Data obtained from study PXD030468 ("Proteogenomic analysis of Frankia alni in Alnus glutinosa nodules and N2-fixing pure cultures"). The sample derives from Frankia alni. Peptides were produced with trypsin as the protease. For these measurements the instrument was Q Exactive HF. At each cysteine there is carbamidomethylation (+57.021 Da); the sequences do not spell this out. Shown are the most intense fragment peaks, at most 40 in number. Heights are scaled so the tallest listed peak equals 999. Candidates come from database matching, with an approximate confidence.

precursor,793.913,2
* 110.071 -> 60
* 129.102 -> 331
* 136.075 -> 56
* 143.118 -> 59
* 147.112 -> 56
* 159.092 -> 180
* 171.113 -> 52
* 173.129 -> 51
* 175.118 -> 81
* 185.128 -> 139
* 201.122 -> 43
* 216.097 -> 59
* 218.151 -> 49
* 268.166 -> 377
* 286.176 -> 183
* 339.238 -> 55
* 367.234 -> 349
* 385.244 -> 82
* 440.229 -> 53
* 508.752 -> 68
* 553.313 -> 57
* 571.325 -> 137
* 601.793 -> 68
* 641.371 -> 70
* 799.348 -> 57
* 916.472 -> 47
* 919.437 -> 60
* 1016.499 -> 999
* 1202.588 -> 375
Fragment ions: y2 +KA (218.151), y10 (919.437), y11 +P (1016.499), y11++ (508.752), y12 +W (1202.588), y12++ (601.793), b2 +AL (185.128), b3 +T (286.176), b4 +V (385.244), b5 +W (571.325), y2-NH3 (201.122), b3-H2O (268.166), b4-H2O (367.234), b5-H2O (553.313), int(SQ) (216.097), int(VWPG) (440.229), imm. W (159.092)
ID: ALTVWPGTGSQAAEKA [good, 90%]
Chemical formula: C70H111N19O23
Protein: CSD domain-containing protein (FRAAL4246, Q0RHY5)
Residues: 75-90
Precursor neutral mass: 1585.811 Da